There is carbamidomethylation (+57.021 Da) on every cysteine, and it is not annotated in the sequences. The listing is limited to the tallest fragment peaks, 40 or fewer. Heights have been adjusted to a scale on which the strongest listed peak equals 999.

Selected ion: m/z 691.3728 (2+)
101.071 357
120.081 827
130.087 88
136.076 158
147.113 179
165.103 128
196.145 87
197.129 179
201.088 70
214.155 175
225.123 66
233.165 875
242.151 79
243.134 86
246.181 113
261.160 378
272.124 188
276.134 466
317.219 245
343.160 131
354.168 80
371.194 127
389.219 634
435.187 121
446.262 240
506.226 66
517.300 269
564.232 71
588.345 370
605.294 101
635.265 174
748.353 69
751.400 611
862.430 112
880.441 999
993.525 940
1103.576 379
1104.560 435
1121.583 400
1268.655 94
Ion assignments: 880.441: y8, 993.525: y9, 233.165: a2, 120.081: imm(F), 389.219: b3, 751.400: y7, 276.134: internal FQ, 1104.560: y10-17, 1121.583: y10, 1103.576: y10-18, 261.160: b2, 101.071: imm(Q), 517.300: y5, 317.219: y3, 446.262: y4, 272.124: internal AAE, 147.113: y1, 214.155: internal QI-28, 136.076: imm(Y), 343.160: internal AAEA, 371.194: internal QIE, 435.187: internal EYAA, 246.181: y2, 862.430: y8-18, 1268.655: y11, 130.087: y1-17, 243.134: internal IE, 242.151: internal QI, 201.088: internal AE, 225.123: internal IE-18
Peptide candidates:
- IFQIEYAAEAVK: 99%
PTMs: none
Formula: C65H100N14O19
Monoisotopic mass: 1380.7289 Da
Precursor mass error: +1.5 ppm
Matched intensity: 88%
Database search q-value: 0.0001
Precursor neutral mass: 1380.731 Da
Residues the ladder does not order: Y6-A7

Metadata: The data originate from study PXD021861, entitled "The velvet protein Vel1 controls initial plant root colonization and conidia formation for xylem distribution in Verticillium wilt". This one is from Verticillium dahliae JR2. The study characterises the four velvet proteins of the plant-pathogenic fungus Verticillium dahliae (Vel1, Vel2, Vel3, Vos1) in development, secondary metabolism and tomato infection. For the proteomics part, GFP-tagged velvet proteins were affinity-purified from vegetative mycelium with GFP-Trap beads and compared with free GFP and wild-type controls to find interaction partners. Digestion protease: trypsin. Acquisition was done on Q Exactive HF. Multiply charged fragments may be listed at their singly charged m/z, since the data were charge-deconvoluted.